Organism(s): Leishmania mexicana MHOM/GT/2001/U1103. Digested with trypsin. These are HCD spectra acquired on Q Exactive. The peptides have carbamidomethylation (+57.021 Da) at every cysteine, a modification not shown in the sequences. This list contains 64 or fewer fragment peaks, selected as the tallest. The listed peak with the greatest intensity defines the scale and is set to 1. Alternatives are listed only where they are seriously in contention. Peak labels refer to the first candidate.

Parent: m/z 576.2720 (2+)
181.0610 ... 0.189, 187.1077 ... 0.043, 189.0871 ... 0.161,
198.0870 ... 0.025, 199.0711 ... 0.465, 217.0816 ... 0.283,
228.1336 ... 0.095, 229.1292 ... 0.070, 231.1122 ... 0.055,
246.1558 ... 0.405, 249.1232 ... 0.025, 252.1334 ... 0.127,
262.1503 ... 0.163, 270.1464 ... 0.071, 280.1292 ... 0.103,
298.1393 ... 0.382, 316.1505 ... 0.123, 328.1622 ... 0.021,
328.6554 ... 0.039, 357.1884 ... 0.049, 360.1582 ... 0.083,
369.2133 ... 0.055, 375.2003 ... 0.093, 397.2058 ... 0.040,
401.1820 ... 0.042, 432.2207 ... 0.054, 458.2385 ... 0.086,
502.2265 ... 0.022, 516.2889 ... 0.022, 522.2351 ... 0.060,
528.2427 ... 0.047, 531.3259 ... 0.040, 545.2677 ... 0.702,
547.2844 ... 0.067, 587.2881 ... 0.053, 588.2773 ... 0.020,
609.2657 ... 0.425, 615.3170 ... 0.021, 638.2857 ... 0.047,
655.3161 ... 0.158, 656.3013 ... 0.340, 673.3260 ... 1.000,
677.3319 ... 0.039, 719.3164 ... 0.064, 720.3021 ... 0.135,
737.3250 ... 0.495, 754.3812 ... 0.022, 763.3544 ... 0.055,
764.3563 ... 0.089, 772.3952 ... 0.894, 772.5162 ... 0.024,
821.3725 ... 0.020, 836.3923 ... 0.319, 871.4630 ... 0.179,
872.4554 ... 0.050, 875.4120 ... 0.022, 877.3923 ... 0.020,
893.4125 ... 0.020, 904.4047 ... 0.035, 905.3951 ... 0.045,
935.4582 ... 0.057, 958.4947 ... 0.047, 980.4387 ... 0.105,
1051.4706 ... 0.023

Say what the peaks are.
246.1558 = y2 +AR | 375.2003 = y3 +E | 522.2351 = y4 +M[Oxidation] | 609.2657 = y5 +S | 737.3250 = y6 +Q | 836.3923 = y7 +V | 935.4582 = y8 +V | 217.0816 = b2 +ES | 316.1505 = b3 +V | 229.1292 = y2-NH3 | 357.1884 = y3-H2O | 458.2385 = y4-CH4SO | 545.2677 = y5-CH4SO | 673.3260 = y6-CH4SO | 719.3164 = y6-H2O | 720.3021 = y6-NH3 | 360.1582 = y6-H2O^2 | 772.3952 = y7-CH4SO | 871.4630 = y8-CH4SO | 958.4947 = y9-CH4SO | 199.0711 = b2-H2O | 298.1393 = b3-H2O | 397.2058 = b4-H2O | 189.0871 = a2 | 187.1077 = int(SV) | 228.1336 = int(VQ)

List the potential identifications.
ESVVQSM[Oxidation]EAR (0.99)

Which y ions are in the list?
y2, y3, y4, y5, y6, y7 and y8.

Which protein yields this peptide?
Uncharacterized protein (LMXM_34_3720, E9B6Q0), residues 355 to 364.

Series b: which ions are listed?
b2 and b3.